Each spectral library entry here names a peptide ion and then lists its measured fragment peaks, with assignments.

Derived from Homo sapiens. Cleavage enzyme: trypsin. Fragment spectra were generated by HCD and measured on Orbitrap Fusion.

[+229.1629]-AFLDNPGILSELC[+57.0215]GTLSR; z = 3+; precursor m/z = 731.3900
(102.05 1.1) <imm E>
(104.94 1.7)
(104.95 1.2)
(113.61 1.9)
(120.08 1.2) <imm F>
(133.04 1.5) <imm C(cam)>
(155.08 10.7) <internal-PG>
(158.09 1.3) <y1-NH3>
(173.13 1.1) <internal-LS-CO>
(173.46 7.3)
(173.46 1.7)
(175.12 7.3) <y1>
(183.11 2.0) <internal-LS-H2O>
(199.07 1.1) <internal-SE-H2O>
(199.18 1.4)
(201.12 2.5) <internal-LS>
(212.10 1.6) <internal-NP>
(217.08 2.9) <internal-SE>
(230.08 3.3) <internal-DN>
(230.17 4.0) <cleaved tag>
(240.17 5.7)
(245.12 2.4) <y2-NH3>
(248.18 2.9)
(262.15 7.4) <y2>
(268.17 5.1) <internal-PGI>
(269.12 1.3) <internal-NPG>
(274.12 1.6) <internal-LC[+57.0215]>
(301.10 1.6) <internal-C[+57.0215]GT-H2O>
(301.21 3.5) <b1>
(312.16 3.8) <internal-LSE-H2O>
(319.11 2.2) <internal-C[+57.0215]GT>
(330.17 3.4) <internal-LSE>
(338.70 1.5)
(347.17 1.4) <y6 2+>
(375.24 4.6) <y3>
(376.28 2.3)
(381.25 1.3) <internal-PGIL>
(395.72 7.0)
(414.18 1.3)
(421.73 2.3)
(444.24 6.4)
(448.28 8.6) <b2>
(450.24 1.9)
(455.24 2.1)
(464.24 18.6)
(472.76 17.3)
(476.28 3.2) <y4>
(506.29 1.6)
(506.79 8.8)
(515.30 2.8) <y5-H2O>
(520.79 1.1)
(529.30 3.8)
(533.30 21.8) <y5>
(561.36 10.5) <b3>
(578.39 1.4)
(630.25 1.2)
(675.32 1.5) <y6-H2O>
(675.39 1.7)
(676.31 2.8) <y6-NH3>
(676.39 39.7) <b4>
(692.87 1.1) <y13-H2O 2+>
(693.34 40.7) <y6>
(693.41 2.3)
(701.87 1.3) <y13 2+>
(714.44 1.5)
(720.38 1.6)
(725.72 1.9) <p-NH3 3+>
(742.41 2.0)
(743.34 1.4)
(745.41 2.0)
(762.44 3.9) <a5>
(772.42 2.9) <b5-H2O>
(773.41 4.4) <b5-NH3>
(788.41 1.5) <y7-H2O>
(789.43 4.1)
(790.43 100.0) <b5>
(806.42 36.6) <y7>
(887.48 2.1) <b6>
(916.51 2.2) <a7>
(917.44 2.9) <y8-H2O>
(926.49 1.9) <b7-H2O>
(927.48 7.1) <b7-NH3>
(935.46 27.4) <y8>
(943.50 4.2)
(944.50 83.3) <b7>
(1004.49 6.9) <y9-H2O>
(1022.49 81.4) <y9>
(1029.59 6.8) <a8>
(1040.57 2.0) <b8-NH3>
(1057.59 22.4) <b8>
(1117.57 5.3) <y10-H2O>
(1135.58 53.2) <y10>
(1170.68 4.8) <b9>
(1230.65 1.2) <y11-H2O>
(1248.66 7.0) <y11>
(1304.69 1.5)
(1305.68 6.7) <y12>
(1386.75 1.4) <b11>
(1402.74 1.3) <y13>
(1929.48 1.4)
Match confidence: confident, 99%

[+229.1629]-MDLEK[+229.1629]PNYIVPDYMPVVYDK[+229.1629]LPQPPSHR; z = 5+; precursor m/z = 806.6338
(104.05 5.2) <imm M>
(120.08 12.2)
(136.08 27.4) <imm Y>
(169.13 9.2) <internal-VP-CO>
(173.46 22.5)
(175.12 7.2) <y1>
(185.09 4.2) <internal-PS>
(197.13 9.2) <internal-VP>
(212.10 4.5) <internal-PN>
(213.09 21.3) <internal-PD>
(230.17 17.1) <cleaved tag>
(248.18 6.1)
(258.11 2.9)
(296.20 4.1) <internal-PVV>
(347.17 2.6)
(348.15 5.5)
(362.12 7.3)
(376.15 18.6) <internal-PDY>
(376.28 11.6)
(409.72 3.4) <y7 2+>
(431.14 2.7)
(449.15 7.3)
(476.24 5.2) <b2>
(479.20 2.7)
(483.93 4.6)
(484.26 6.0)
(490.29 3.4)
(496.26 2.9) <y4>
(507.19 2.5) <internal-PDYM>
(523.35 8.9)
(538.32 26.3) <b5 2+>
(575.80 3.3)
(576.29 3.7) <y5-NH3>
(593.32 20.9) <y5>
(594.38 3.4)
(609.36 2.5)
(636.36 2.6) <internal-YDK[+229.1629]>
(637.36 4.2)
(638.40 2.8)
(643.86 22.6) <b7 2+>
(644.89 17.9) <y9 2+>
(651.40 11.6)
(702.40 4.6) <y10 2+>
(706.38 3.2)
(711.40 13.7)
(716.41 2.6)
(718.37 3.0) <b4>
(724.39 4.3)
(725.39 59.6) <b8 2+>
(735.42 2.9) <internal-VYDK[+229.1629]>
(737.45 2.7)
(738.44 18.9)
(764.42 2.9)
(767.94 13.1)
(774.96 18.7)
(781.44 6.9)
(781.94 71.1) <b9 2+>
(788.42 4.6)
(791.48 5.6)
(793.28 2.8)
(809.98 3.0)
(812.44 2.9)
(812.94 34.1)
(817.47 5.1)
(818.43 35.3) <y7>
(830.97 4.4)
(831.47 86.6) <b10 2+>
(842.45 3.0)
(848.51 2.8)
(868.46 5.2)
(877.46 6.0)
(881.49 2.6)
(883.00 10.7) <y13 2+>
(901.50 12.1)
(923.02 4.4) <y14-NH3 2+>
(931.03 5.0)
(931.53 100.0)
(937.01 3.6)
(937.51 38.1) <b12 2+>
(988.53 3.6) <y15-NH3 2+>
(997.05 6.7) <y15 2+>
(1005.05 3.2)
(1005.54 6.6)
(1019.04 11.9) <b13 2+>
(1022.56 3.1)
(1044.63 7.2)
(1075.62 3.0) <b5>
(1078.58 4.2) <y16 2+>
(1084.56 5.4) <b14 2+>
(1085.07 7.9) <b14 2+ isotope>
(1136.09 3.6) <y17 2+>
(1150.60 5.0)
(1184.62 15.7) <y18 2+>
(1269.74 5.9)
(1288.77 3.9) <y9>
(1661.94 3.4) <b10>
(1704.92 4.3)
(1707.93 2.6)
(1863.05 2.6)
(1928.80 2.6)
Match confidence: confident, 99%

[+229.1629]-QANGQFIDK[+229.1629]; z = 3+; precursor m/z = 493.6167
(101.07 1.8) <imm Q>
(110.07 1.5)
(120.08 45.0) <imm F>
(154.06 1.1)
(172.07 5.8) <internal-NG>
(173.46 2.5)
(175.12 1.2)
(183.15 7.2)
(186.09 3.0) <internal-AN>
(192.63 1.1)
(211.14 3.1)
(229.12 1.0) <internal-ID>
(230.17 12.9) <cleaved tag>
(231.11 1.9)
(233.16 8.3) <internal-FI-CO>
(243.11 2.6) <internal-ANG>
(248.18 1.5)
(249.65 2.4)
(255.14 1.6)
(261.16 1.2) <internal-FI>
(265.09 1.3)
(269.64 1.1)
(272.16 2.5)
(272.17 6.0)
(278.16 3.0)
(283.10 1.6)
(288.13 2.2)
(292.16 1.7)
(300.18 9.4)
(300.67 15.4)
(302.70 1.3) <y3 2+>
(309.18 2.3)
(330.23 2.0) <a1>
(340.19 1.9)
(354.14 1.6)
(355.69 5.8)
(356.19 2.0)
(358.23 17.6) <b1>
(375.28 1.5)
(376.28 44.8) <y1>
(401.27 1.7) <a2>
(407.21 1.3)
(412.24 3.8) <b2-NH3>
(429.27 16.9) <b2>
(431.25 1.1) <y5-H2O 2+>
(438.23 2.9)
(446.29 4.2)
(473.29 2.1) <y2-H2O>
(490.30 4.3)
(491.30 100.0) <y2>
(501.29 1.5)
(514.30 1.5)
(515.31 2.2) <a3>
(536.31 1.4)
(542.31 2.8)
(543.31 20.9) <b3>
(562.29 1.2)
(572.34 1.6) <a4>
(577.86 1.6)
(578.11 1.6)
(578.36 1.7)
(582.32 2.8) <b4-H2O>
(583.30 1.9) <b4-NH3>
(586.38 1.0) <y3-H2O>
(600.33 20.9) <b4>
(603.38 2.0)
(604.39 43.7) <y3>
(617.36 10.1)
(623.34 1.2)
(633.32 1.3)
(645.34 3.0)
(655.40 3.0)
(660.41 1.1)
(660.91 2.3)
(661.41 2.9)
(683.37 2.0)
(700.39 15.0) <a5>
(710.38 1.2) <b5-H2O>
(711.36 7.4) <b5-NH3>
(724.39 1.5)
(727.39 2.8)
(728.39 61.2) <b5>
(747.34 1.6)
(751.46 20.9) <y4>
(774.38 6.6)
(775.39 6.7)
(813.41 1.1)
(830.44 3.6)
(841.40 1.6)
(847.46 6.4) <a6>
(858.43 5.1) <b6-NH3>
(875.46 17.4) <b6>
(887.47 3.4)
(888.47 4.3)
Match confidence: confident, 99%

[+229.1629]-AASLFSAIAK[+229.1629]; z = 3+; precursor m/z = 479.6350
(120.08 37.6) <imm F>
(143.12 4.5)
(157.13 1.0)
(157.13 6.0) <internal-AI-CO>
(159.08 1.8) <internal-AS>
(159.09 18.0)
(170.06 1.7)
(171.11 1.5)
(173.46 2.9)
(185.13 2.5) <internal-AI>
(187.09 3.7)
(216.14 2.1)
(217.10 9.3) <internal-FS-H2O>
(227.08 1.2)
(229.65 1.0)
(230.17 14.7) <cleaved tag>
(235.11 1.2) <internal-FS>
(244.11 1.3)
(273.21 1.1) <a1>
(277.68 1.2)
(280.70 1.5) <y3 2+>
(288.13 1.4)
(301.21 2.0) <b1>
(313.24 1.0)
(330.18 1.7)
(330.27 1.5)
(345.20 6.8)
(360.22 1.6)
(372.24 3.9) <b2>
(375.27 1.9)
(376.28 48.1) <y1>
(386.26 1.1)
(394.73 10.0)
(403.73 3.7)
(416.25 3.6)
(430.25 2.1)
(431.28 1.3) <a3>
(441.27 4.3) <b3-H2O>
(446.31 4.0)
(447.31 100.0) <y2>
(448.24 1.7)
(459.28 25.0) <b3>
(464.27 5.3)
(473.29 5.3)
(487.27 1.5)
(489.32 1.8)
(490.32 37.5)
(492.27 24.9)
(501.29 2.5)
(519.27 1.9)
(544.37 7.0) <a4>
(553.39 1.7)
(554.35 6.1) <b4-H2O>
(559.39 1.6)
(560.40 31.5) <y3>
(563.34 7.9)
(571.36 2.4)
(572.36 61.0) <b4>
(586.34 1.7)
(590.33 1.1)
(591.33 29.2)
(603.40 6.5)
(631.43 9.5) <y4>
(643.40 2.2)
(648.36 1.5)
(657.38 4.5)
(660.42 15.4)
(666.34 2.0)
(677.38 1.0)
(691.43 2.8) <a5>
(700.46 1.3) <y5-H2O>
(705.38 8.1)
(718.47 9.7) <y5>
(719.43 19.6) <b5>
(749.42 2.2)
(770.46 1.8)
(777.41 4.8)
(778.47 1.1)
(787.45 1.5)
(788.45 29.7) <b6-H2O>
(806.46 19.6) <b6>
(831.50 1.1)
(834.44 21.9)
(846.51 1.6)
(849.50 3.3) <a7>
(859.49 10.9) <b7-H2O>
(877.50 18.4) <b7>
Match confidence: confident, 99%